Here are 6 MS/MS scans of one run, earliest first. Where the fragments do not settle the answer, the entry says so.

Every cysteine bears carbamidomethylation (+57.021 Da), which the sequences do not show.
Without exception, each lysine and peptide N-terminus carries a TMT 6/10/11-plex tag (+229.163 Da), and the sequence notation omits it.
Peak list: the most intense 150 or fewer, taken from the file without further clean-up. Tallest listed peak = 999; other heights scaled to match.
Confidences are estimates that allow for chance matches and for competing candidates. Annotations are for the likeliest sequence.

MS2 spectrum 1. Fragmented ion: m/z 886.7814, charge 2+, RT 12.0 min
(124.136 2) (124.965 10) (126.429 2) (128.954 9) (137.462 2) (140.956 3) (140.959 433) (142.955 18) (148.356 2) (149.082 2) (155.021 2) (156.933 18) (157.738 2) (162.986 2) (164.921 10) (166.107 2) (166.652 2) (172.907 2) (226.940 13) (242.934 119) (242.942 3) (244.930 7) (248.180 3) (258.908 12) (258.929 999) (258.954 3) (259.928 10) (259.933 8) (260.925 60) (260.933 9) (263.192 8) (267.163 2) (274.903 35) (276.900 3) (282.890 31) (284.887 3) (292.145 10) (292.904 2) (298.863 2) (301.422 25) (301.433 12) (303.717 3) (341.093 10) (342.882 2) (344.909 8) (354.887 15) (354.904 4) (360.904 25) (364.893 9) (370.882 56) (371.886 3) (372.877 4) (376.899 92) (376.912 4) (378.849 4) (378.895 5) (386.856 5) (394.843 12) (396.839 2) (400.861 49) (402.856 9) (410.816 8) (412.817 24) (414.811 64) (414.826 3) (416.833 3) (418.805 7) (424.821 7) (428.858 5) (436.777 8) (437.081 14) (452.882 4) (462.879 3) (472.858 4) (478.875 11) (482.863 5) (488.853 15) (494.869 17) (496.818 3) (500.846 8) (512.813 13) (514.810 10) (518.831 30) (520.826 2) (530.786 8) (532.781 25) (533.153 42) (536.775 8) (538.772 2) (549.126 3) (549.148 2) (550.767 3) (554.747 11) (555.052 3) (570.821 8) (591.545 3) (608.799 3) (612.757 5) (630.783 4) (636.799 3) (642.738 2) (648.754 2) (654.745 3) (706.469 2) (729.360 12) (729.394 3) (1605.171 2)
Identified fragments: no assignments
Candidate sequences: not identified

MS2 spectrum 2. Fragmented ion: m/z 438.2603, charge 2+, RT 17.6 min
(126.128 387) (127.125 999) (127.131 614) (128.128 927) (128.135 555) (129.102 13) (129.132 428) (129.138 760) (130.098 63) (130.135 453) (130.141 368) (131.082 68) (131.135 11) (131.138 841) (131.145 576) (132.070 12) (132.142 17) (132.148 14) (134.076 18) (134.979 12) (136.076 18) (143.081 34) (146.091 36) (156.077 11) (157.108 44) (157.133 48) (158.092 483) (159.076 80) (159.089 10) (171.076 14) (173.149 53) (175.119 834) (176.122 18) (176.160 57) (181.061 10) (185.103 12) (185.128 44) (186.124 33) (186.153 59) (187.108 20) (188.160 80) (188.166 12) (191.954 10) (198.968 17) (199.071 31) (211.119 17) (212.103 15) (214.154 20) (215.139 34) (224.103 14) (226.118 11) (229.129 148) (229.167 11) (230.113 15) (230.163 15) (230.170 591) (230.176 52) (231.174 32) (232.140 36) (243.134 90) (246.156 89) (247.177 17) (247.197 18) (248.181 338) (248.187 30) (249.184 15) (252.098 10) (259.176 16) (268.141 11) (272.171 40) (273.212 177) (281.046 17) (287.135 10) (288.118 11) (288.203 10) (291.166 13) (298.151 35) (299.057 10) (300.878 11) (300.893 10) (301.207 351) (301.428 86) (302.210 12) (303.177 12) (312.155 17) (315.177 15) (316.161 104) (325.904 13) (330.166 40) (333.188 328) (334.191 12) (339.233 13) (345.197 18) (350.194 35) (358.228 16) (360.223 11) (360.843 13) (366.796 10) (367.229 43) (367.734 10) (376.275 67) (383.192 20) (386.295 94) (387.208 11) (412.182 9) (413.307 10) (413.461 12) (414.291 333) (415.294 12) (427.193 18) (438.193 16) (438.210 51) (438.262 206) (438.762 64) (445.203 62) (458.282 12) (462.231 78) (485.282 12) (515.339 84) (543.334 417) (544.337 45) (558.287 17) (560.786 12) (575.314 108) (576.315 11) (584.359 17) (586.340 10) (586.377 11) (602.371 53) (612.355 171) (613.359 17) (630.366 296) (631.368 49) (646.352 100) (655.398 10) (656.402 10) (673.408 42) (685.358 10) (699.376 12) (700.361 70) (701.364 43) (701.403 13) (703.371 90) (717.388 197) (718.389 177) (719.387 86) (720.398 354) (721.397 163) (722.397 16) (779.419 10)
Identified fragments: no assignments
Candidate sequences: none found

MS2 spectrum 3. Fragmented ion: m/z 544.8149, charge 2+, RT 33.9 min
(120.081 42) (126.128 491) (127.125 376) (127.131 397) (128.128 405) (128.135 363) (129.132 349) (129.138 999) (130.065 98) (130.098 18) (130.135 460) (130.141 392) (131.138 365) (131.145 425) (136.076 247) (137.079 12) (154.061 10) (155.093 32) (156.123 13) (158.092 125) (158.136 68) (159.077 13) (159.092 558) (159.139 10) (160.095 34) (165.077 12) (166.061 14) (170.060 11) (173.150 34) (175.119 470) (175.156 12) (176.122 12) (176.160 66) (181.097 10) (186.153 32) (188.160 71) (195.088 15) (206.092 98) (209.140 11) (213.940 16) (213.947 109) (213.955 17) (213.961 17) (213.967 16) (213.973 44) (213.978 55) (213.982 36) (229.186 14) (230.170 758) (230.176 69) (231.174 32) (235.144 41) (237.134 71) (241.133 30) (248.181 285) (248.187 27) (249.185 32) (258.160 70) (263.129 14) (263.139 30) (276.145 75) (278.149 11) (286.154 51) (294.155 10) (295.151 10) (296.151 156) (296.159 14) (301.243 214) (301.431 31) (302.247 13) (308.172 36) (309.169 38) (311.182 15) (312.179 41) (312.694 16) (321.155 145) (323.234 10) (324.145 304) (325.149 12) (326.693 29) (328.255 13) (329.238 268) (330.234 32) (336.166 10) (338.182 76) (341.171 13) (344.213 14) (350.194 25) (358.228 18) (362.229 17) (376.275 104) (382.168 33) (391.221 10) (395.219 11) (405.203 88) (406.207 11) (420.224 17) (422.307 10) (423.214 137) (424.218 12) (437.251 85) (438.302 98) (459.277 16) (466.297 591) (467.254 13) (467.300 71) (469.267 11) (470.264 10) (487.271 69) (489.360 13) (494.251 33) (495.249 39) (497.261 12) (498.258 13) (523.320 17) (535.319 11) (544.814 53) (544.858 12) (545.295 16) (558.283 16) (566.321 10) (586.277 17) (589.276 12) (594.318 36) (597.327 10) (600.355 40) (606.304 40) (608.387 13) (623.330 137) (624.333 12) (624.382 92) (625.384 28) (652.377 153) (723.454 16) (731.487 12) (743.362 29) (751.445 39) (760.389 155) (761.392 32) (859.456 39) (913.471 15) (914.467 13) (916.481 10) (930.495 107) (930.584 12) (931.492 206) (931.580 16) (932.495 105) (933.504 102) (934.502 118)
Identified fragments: no assignments
Candidate sequences: unidentified

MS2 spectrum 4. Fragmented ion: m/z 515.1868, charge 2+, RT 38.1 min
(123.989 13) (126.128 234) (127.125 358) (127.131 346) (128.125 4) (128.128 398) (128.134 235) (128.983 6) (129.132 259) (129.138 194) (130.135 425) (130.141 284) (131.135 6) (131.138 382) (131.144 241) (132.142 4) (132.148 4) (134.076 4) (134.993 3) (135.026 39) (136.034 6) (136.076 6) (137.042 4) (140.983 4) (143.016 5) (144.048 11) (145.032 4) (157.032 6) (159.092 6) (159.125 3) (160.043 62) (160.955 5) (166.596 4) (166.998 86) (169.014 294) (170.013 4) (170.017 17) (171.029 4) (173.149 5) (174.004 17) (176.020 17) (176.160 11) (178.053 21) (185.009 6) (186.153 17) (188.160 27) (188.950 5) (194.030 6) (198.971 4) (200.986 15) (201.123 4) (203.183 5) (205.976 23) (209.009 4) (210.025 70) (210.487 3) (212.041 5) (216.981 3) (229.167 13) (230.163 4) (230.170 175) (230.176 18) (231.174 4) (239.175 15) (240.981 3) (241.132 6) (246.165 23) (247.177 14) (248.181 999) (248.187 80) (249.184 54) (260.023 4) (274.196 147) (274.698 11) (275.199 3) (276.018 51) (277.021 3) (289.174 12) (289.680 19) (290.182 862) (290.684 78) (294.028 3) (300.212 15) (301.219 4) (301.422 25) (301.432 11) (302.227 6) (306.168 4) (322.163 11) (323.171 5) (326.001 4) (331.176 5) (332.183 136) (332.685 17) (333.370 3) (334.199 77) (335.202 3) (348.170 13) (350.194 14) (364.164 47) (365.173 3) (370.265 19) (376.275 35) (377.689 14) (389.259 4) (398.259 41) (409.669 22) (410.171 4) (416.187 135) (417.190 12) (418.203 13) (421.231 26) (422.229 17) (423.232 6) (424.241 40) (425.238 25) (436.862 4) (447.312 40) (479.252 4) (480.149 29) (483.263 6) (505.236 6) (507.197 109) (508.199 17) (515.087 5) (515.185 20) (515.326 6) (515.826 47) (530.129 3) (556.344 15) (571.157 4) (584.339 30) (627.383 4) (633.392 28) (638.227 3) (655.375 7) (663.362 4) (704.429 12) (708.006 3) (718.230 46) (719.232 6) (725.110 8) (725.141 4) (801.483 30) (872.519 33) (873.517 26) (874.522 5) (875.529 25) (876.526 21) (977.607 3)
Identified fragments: no assignments
Candidate sequences: unidentified

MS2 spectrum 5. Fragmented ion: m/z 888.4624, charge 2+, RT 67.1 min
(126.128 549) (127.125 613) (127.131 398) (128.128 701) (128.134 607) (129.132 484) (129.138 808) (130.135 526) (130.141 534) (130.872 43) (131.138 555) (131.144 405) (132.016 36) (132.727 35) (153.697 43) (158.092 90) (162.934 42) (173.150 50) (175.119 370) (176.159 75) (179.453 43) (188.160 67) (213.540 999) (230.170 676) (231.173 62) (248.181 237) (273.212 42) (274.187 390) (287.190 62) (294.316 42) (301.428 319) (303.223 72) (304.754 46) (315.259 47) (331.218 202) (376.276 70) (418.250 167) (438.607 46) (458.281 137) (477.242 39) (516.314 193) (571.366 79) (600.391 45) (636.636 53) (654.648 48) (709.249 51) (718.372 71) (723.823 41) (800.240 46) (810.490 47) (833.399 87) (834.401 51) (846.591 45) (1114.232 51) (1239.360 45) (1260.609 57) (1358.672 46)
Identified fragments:
175.12,y1+
274.19,y2+
516.31,y4+
718.37,y6+
833.40,y7+
1358.67,y12+
331.22,b1+
418.25,b2+
1260.61,b10+
158.09,y1-NH3+
810.49,b6-H2O+
303.22,a1+
230.17,whole tag
126.13,reporter
127.13,reporter
127.13,reporter
128.13,reporter
128.13,reporter
129.13,reporter
129.14,reporter
130.14,reporter
130.14,reporter
131.14,reporter
131.14,reporter
231.17,whole tag iso1
834.40,y7+ iso1
Candidate sequences:
- TSPISLDDSDIEVR [85%]
- something unlisted [15%]
Molecular formula: C72[13C]4H127N18[15N]O29
Calculated monoisotopic mass: 1774.9152 Da
Intensity explained: 74%
Taxon: Mus musculus

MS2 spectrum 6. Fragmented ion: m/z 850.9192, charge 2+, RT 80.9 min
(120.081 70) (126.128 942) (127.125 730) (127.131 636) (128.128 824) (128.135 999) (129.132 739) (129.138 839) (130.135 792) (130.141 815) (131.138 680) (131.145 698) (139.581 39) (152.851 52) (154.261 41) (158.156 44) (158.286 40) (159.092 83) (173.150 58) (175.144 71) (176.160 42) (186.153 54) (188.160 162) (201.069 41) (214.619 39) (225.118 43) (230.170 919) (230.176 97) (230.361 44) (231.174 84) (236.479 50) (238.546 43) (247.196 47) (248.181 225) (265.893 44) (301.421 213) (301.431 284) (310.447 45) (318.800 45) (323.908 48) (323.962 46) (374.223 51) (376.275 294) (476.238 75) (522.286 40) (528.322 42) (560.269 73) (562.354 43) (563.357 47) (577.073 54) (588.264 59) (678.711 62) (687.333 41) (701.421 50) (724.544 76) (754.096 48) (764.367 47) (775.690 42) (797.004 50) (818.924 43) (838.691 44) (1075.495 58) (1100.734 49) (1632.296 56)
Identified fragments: no assignments
Candidate sequences: no peptide assigned

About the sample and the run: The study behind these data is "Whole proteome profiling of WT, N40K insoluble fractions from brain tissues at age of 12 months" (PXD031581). The material is from Mus musculus. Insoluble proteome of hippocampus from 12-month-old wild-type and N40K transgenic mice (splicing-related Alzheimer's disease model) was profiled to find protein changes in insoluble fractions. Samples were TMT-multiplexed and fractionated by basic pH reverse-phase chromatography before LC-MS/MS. The sample: run type: fraction series; material: hippocampus; time: 12 months of age; extract: RIPA-insoluble fraction (8 M urea, 2% SDS); tmt mix: wild type and N40K transgenic; fraction: 28. Proteolysis was carried out with trypsin. Spectra from Q Exactive HF, fragmentation method HCD.